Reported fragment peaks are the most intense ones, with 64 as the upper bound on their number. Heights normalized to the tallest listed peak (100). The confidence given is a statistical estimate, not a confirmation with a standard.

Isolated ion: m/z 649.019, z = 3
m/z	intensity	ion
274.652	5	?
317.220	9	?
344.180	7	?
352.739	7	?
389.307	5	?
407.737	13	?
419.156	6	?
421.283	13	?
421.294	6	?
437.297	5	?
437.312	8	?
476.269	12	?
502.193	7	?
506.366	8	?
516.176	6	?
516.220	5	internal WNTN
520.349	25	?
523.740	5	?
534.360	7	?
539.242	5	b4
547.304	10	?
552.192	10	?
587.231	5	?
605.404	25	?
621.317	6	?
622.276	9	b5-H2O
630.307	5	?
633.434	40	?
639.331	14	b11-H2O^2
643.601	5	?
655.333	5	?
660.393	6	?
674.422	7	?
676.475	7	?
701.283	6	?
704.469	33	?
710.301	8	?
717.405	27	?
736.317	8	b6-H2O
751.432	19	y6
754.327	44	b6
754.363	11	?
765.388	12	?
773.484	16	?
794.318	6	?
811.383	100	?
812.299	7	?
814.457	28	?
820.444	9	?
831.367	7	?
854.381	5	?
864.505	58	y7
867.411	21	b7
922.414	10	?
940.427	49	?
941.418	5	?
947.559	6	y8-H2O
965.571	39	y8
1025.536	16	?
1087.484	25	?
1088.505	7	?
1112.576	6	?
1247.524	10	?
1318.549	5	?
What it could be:
1. THWNTNIITLTYNLLK (confidence 90%)
PTMs: none | Molecular formula: C90H141N23O25 | Share of listed intensity explained: 25% | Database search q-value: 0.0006 | Measured neutral mass: 1944.035 Da

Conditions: The sample comes from Adineta vaga. Sample details: material: whole animal soluble protein extract. Proteolytic enzyme: trypsin. The measurements were made on timsTOF Pro.